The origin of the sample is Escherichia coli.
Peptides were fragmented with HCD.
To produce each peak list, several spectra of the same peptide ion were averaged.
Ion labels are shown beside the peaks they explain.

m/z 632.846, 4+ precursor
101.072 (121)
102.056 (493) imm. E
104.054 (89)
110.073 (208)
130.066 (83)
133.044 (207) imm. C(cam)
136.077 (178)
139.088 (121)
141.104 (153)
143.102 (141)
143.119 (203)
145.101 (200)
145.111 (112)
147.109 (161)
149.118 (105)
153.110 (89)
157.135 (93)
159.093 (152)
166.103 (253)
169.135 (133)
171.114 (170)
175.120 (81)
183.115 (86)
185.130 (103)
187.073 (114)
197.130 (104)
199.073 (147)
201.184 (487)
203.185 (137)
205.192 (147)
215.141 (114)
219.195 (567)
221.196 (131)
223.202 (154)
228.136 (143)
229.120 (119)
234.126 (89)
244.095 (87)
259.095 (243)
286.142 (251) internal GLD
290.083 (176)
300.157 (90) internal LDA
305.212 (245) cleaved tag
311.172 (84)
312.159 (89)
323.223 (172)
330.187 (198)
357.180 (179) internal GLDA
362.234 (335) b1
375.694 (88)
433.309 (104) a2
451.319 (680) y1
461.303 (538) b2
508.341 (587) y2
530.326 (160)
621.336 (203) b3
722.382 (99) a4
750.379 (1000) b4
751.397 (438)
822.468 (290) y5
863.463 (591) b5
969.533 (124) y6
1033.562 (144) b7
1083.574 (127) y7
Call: [iTRAQ8plex]-GVC[Carbamidomethyl]ELLGLDALNFANEGK[iTRAQ8plex]
Confidence: 0.99
Chemical formula: C97[13C]14H182N28[15N]2O34S | Monoisotopic mass: 2527.3566 Da | Explained intensity: 47% | Organism: Escherichia coli | Residues whose order the peaks leave open: L6-G7, L8-L11, A14-E16